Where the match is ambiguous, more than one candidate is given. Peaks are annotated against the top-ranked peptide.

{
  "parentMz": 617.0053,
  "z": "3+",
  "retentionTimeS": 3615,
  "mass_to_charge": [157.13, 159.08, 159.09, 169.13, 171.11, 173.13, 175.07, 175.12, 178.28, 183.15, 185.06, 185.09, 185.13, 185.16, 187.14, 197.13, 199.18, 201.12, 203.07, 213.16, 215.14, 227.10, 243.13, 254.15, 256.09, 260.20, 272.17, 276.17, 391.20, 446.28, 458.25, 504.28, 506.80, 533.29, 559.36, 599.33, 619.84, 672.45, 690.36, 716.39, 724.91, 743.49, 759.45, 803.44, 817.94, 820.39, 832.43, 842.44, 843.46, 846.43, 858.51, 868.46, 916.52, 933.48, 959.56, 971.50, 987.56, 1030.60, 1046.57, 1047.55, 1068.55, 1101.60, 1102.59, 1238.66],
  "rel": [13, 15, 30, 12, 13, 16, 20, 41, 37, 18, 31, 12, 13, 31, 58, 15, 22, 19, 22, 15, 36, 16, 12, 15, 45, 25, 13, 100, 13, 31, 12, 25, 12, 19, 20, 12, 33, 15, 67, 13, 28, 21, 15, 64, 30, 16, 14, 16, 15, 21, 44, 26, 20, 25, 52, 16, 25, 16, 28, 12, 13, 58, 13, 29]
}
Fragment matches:
157.13 int(AI-CO)
159.08 int(TG)
159.09 immonium W
175.12 y1
185.13 int(AI)
187.14 a2
197.13 b2-H2O
215.14 b2
227.10 int(EP)
254.15 b3-H2O
276.17 y2
391.20 y3
458.25 b9-H2O²⁺
504.28 y4
533.29 int(PLHNA)
619.84 y10²⁺
690.36 y5
716.39 y12-NH3²⁺
724.91 y12²⁺
803.44 y6
817.94 y14²⁺
868.46 y15²⁺
916.52 y7
933.48 b9
987.56 y8
1046.57 b10
1101.60 y9
1238.66 y10
Best candidate: LTGEPLHNAIIWLDTR
Confidence in the match: firm, 99%
Precursor error: +2.5 ppm | Explained intensity: 54% | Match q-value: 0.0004

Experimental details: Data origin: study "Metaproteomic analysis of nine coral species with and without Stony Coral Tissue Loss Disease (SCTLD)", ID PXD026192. Experimental condition: organism: Pseudodiploria strigosa; material: coral nubbin (tissue with skeleton). Proteins were digested with trypsin. Source instrument: Orbitrap Fusion Lumos.